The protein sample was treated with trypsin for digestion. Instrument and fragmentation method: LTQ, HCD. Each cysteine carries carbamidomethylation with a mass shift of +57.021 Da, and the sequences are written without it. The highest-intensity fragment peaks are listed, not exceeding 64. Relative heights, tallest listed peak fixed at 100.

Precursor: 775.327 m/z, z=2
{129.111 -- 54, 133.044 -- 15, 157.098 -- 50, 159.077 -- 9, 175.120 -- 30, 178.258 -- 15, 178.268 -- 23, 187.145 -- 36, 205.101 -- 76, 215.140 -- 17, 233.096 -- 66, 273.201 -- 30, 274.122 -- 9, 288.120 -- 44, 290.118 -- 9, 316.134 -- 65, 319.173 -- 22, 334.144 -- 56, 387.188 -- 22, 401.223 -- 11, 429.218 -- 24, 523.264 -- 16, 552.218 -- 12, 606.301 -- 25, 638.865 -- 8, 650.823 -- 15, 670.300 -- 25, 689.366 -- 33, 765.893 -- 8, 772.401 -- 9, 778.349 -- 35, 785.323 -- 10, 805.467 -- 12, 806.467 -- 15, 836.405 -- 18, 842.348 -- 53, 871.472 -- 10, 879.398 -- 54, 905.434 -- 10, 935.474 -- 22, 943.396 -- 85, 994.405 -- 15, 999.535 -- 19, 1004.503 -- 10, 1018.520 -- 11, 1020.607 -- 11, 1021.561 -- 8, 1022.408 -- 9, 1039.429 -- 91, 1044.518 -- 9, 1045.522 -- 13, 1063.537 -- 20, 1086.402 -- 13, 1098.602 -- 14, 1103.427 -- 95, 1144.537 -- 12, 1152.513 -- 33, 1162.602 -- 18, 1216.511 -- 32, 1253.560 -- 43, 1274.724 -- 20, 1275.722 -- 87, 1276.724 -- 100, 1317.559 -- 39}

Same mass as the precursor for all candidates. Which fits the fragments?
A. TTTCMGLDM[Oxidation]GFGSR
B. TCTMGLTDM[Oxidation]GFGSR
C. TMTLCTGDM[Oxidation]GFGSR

Candidate C: TMTLCTGDM[Oxidation]GFGSR. Number of matched b and y ions: 5 for A, 5 for B and 13 for C.

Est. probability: 0.99
Matched peaks: [(175.120, "y1"), (319.173, "y3"), (523.264, "y5"), (670.300, "y6"), (785.323, "y7"), (842.348, "y8"), (943.396, "y9"), (1103.427, "y10"), (552.218, "y10^2"), (1216.511, "y11"), (1317.559, "y12"), (233.096, "b2"), (334.144, "b3"), (606.301, "y6-64"), (778.349, "y8-64"), (879.398, "y9-64"), (1039.429, "y10-64"), (1086.402, "y10-17"), (1152.513, "y11-64"), (1253.560, "y12-64"), (316.134, "b3-18"), (429.218, "b4-18"), (205.101, "a2"), (133.044, "imm C(cam)")]